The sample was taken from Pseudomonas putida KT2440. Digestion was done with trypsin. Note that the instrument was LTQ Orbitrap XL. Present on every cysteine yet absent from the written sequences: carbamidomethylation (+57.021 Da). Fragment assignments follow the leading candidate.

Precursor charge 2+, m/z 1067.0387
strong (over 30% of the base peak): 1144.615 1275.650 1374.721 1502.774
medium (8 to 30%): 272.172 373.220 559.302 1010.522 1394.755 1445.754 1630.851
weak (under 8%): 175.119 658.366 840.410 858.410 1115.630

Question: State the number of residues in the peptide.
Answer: 20 residues long.

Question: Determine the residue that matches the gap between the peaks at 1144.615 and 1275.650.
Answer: The residue mass of methionine (M) is 131.040, which matches the gap of 131.035.

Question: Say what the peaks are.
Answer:
175.119  y1+
272.172  y2+
373.220  y3+
559.302  y4+
658.366  y5+
840.410  b10-H2O+
1144.615  y9+
1275.650  y10+
1374.721  y11+
1445.754  y12+
1502.774  y13+
1630.851  y14+

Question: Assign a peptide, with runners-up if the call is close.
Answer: LSGSGTQGAVMPFELVWTPR
Chance of being right: 99%

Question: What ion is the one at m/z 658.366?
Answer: The m/z 658.366 peak is y5+, meaning the last 5 residues (VWTPR), charge 1+.